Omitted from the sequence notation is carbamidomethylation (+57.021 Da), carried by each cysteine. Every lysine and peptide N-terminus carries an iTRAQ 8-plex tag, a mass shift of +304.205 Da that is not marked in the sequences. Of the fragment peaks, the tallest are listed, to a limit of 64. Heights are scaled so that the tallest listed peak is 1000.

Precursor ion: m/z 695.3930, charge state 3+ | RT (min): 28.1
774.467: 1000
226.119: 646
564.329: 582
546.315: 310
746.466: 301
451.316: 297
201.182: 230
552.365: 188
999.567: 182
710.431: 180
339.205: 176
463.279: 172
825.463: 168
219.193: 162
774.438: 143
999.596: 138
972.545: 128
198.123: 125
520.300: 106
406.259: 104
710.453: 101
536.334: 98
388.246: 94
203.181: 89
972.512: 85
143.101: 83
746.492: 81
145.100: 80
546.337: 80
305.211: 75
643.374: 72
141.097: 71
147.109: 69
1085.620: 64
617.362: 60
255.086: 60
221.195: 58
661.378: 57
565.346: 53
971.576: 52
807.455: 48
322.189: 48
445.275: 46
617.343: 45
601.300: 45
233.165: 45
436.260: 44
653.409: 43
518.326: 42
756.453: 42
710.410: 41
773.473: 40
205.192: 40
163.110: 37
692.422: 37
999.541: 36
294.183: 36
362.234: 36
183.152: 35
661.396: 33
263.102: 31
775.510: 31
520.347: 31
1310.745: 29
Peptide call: TGTPLPQLFDGTTK, very strong, 99%
Monoisotopic mass: 2083.1775 Da
Precursor error: -9.7 ppm
Intensity explained: 68%
Backbone bonds with an ion: 12 of 13
Order not fixed by the main ion series: P6-Q7
Fragment ions:
774.467: 1000 b5
226.119: 646 PQ internal
564.329: 582 b3
546.315: 310 b3-H2O
746.466: 301 a5
451.316: 297 y1
201.182: 230 unassigned
552.365: 188 y2
999.567: 182 b7
710.431: 180 y4
339.205: 176 LPQ internal
463.279: 172 b2
825.463: 168 y5
219.193: 162 unassigned
774.438: 143 unassigned
999.596: 138 unassigned
972.545: 128 y6
198.123: 125 PQ-CO internal
520.300: 106 unassigned
406.259: 104 b1
710.453: 101 unassigned
536.334: 98 a3
388.246: 94 unassigned
203.181: 89 unassigned
972.512: 85 unassigned
143.101: 83 unassigned
746.492: 81 unassigned
145.100: 80 unassigned
546.337: 80 unassigned
305.211: 75 whole tag
643.374: 72 b4-H2O
141.097: 71 unassigned
147.109: 69 unassigned
1085.620: 64 y7
617.362: 60 unassigned
255.086: 60 unassigned
221.195: 58 unassigned
661.378: 57 b4
565.346: 53 unassigned
971.576: 52 a7
807.455: 48 y5-H2O
322.189: 48 unassigned
445.275: 46 b2-H2O
617.343: 45 unassigned
601.300: 45 PQLFD internal
233.165: 45 unassigned
436.260: 44 unassigned
653.409: 43 y3
518.326: 42 unassigned
756.453: 42 b5-H2O
710.410: 41 unassigned
773.473: 40 unassigned
205.192: 40 unassigned
163.110: 37 unassigned
692.422: 37 y4-H2O
999.541: 36 unassigned
294.183: 36 unassigned
362.234: 36 unassigned
183.152: 35 unassigned
661.396: 33 unassigned
263.102: 31 FD internal
775.510: 31 unassigned
520.347: 31 unassigned
1310.745: 29 y9

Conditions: Origin (species): Arachis hypogaea. Experimental condition: run type: fraction series; material: shell; extract: high-pH reversed-phase peptide fraction; itraq channels: mixed treatment conditions. Proteolytic enzyme: trypsin. What were the spectra measured on? TripleTOF 5600.